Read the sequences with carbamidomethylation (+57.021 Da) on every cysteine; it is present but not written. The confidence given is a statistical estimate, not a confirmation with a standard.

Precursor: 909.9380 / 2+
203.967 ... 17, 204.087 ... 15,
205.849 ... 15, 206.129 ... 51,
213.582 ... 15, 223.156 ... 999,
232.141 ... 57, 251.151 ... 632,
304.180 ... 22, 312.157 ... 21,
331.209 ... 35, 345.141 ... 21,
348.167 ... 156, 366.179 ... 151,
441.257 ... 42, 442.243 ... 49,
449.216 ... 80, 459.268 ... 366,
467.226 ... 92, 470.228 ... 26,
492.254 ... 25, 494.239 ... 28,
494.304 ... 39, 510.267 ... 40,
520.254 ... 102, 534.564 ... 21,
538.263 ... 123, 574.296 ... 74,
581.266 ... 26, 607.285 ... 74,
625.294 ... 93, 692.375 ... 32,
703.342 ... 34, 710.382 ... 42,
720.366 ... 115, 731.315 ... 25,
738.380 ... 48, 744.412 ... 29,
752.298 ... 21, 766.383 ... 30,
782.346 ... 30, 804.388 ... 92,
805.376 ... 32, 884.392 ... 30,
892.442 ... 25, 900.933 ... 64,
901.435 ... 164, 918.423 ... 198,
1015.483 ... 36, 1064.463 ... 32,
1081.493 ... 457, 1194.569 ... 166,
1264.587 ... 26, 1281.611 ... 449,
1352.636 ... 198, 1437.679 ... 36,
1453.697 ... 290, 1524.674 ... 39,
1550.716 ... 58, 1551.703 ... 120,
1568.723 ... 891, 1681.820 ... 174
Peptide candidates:
- HIDTASIYNTEDQVGR: 99%
Modified residues: none
Precursor error: +3.9 ppm
Explained intensity: 91%
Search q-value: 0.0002
Protein: Aldo-keto reductase AKR2E4-like (LOC113514035, A0ABM3N0R4)
Position in protein: 75-90
Neutral mass: 1817.861 Da
Order taken from the database: G15-R16
Peak labels:
ion	m/z
a2	223.156
y2	232.141
b2	251.151
y3	331.209
internal NTE	345.141
b3-H2O	348.167
b3	366.179
y4-H2O	441.257
y4-NH3	442.243
b4-H2O	449.216
y4	459.268
b4	467.226
a5	510.267
b5-H2O	520.254
b5	538.263
y5	574.296
b6-H2O	607.285
b6	625.294
y6	703.342
a7	710.382
b7-H2O	720.366
b7	738.380
y7	804.388
p-H2O(2+)	900.933
b8	901.435
y8	918.423
b9	1015.483
y9-NH3	1064.463
y9	1081.493
y10	1194.569
y11-NH3	1264.587
y11	1281.611
y12	1352.636
y13	1453.697
y14-H2O	1550.716
y14-NH3	1551.703
y14	1568.723
y15	1681.820

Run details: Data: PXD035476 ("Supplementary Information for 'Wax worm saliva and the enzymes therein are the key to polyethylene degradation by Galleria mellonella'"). The sample under study is from Galleria mellonella. Experimental condition: material: saliva; time: larva; medium: beeswax. Cleavage enzyme: trypsin. Measured on Q Exactive HF.